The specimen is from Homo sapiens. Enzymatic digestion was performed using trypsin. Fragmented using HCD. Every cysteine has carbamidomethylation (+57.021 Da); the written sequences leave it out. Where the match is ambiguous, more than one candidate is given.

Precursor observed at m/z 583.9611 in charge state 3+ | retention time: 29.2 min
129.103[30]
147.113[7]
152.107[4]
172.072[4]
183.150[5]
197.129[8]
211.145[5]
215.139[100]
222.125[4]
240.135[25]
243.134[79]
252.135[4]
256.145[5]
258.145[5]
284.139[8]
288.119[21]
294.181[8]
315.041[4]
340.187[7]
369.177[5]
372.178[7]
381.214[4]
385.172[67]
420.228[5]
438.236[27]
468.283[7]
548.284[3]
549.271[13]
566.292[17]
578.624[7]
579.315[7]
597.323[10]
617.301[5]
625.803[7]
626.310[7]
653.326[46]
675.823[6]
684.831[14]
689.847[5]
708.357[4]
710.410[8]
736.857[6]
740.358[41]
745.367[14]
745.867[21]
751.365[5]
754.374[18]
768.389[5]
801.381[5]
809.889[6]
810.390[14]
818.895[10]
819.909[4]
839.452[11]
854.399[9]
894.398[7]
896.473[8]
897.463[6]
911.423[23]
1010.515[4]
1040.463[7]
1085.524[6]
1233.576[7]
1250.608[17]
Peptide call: LEEKPLEGNSSQGSFK
Match probability: 99%
PTMs: none
Calculated mass: 1748.8581 Da
Precursor error: +1.9 ppm
Bond coverage: 15 of 15
Protein: Sialic acid-binding Ig-like lectin 5 (SIGLEC5, O15389)
Taxon: Homo sapiens
Observed mass: 1748.861 Da
Order taken from the database: none
Ions assigned: 147.113 is y1 | 294.181 is y2 | 381.214 is y3 | 438.236 is y4 | 566.292 is y5 | 653.326 is y6 | 740.358 is y7 | 854.399 is y8 | 911.423 is y9 | 1040.463 is y10 | 1250.608 is y12 | 625.803 is y12++ | 689.847 is y13++ | 754.374 is y14++ | 818.895 is y15++ | 243.134 is b2 | 372.178 is b3 | 597.323 is b5 | 710.410 is b6 | 839.452 is b7 | 420.228 is b7++ | 896.473 is b8 | 1010.515 is b9 | 129.103 is y1-H2O | 548.284 is y5-H2O | 894.398 is y9-NH3 | 1233.576 is y12-NH3 | 745.367 is y14-H2O++ | 745.867 is y14-NH3++ | 809.889 is y15-H2O++ | 810.390 is y15-NH3++ | 579.315 is b5-H2O | 215.139 is a2 | 172.072 is int. GN | 183.150 is int. PL-CO | 211.145 is int. PL | 240.135 is int. EK-H2O | 258.145 is int. EK | 340.187 is int. PLE | 468.283 is int. EKPL | 626.310 is y12++ M+1